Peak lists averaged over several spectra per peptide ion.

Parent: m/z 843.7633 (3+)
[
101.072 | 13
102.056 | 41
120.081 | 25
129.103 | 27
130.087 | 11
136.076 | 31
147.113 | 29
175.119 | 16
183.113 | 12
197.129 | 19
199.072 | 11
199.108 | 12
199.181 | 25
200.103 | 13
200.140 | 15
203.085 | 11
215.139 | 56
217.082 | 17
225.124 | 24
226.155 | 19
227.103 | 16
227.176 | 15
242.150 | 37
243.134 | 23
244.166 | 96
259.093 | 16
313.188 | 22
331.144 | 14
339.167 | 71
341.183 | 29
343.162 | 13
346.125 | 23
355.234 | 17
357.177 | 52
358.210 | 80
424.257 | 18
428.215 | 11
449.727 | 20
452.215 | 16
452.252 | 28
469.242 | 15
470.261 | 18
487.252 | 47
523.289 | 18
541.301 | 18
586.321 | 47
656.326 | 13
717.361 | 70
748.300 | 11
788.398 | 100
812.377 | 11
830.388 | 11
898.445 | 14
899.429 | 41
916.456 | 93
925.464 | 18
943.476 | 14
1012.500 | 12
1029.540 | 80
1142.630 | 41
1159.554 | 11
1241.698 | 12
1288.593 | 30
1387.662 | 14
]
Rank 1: ELNLADSSLSEEVLIQAMVENPK
Conf.: 99%
Monoisotopic mass: 2528.2680 Da
Explained intensity: 89%
Cleavages seen: 19 of 22
Residues whose order the peaks leave open: E1-L2, S10-E11
Fragment ions: 101.072 imm. Q, 102.056 a1, 129.103 y1-H2O, 130.087 y1-NH3, 147.113 y1, 199.072 internal SE-H2O, 199.181 internal LI-CO, 200.103 internal QA, 203.085 internal AM, 215.139 a2, 217.082 internal SE, 225.124 b2-H2O, 226.155 y2-H2O, 227.176 internal LI, 242.150 internal IQ, 243.134 b2, 244.166 y2, 259.093 internal EE, 313.188 internal IQA, 331.144 internal QAM, 339.167 b3-H2O, 341.183 y3-NH3, 343.162 internal VEN, 346.125 internal SEE, 355.234 internal LIQ, 357.177 b3, 358.210 y3, 449.727 y8-H2O(2+), 452.252 b4-H2O, 469.242 y4-H2O, 470.261 b4, 487.252 y4, 523.289 b5-H2O, 541.301 b5, 586.321 y5, 656.326 b6, 717.361 y6, 788.398 y7, 812.377 b8-H2O, 830.388 b8, 898.445 y8-H2O, 899.429 y8-NH3, 916.456 y8, 925.464 b9-H2O, 943.476 b9, 1012.500 b10-H2O, 1029.540 y9, 1142.630 y10, 1159.554 b11, 1241.698 y11, 1288.593 b12, 1387.662 b13

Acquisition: Sample from Escherichia coli. Fragmented by HCD.